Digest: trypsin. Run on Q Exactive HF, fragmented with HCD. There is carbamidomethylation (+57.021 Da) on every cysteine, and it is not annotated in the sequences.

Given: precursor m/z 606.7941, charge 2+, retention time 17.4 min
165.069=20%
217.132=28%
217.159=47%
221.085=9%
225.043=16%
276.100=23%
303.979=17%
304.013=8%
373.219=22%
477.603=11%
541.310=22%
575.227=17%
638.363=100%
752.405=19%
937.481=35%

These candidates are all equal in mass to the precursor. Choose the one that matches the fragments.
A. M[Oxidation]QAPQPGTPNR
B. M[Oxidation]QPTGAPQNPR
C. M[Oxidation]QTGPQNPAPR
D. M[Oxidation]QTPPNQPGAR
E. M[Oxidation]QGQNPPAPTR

Best fit: E
Count the b and y ions that match: 2 for A, 2 for B, 2 for C, 2 for D and 7 for E.

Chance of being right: 99%
Annotation:
373.219 y3
541.310 y5
638.363 y6
752.405 y7
937.481 y9
276.100 b2
575.227 b5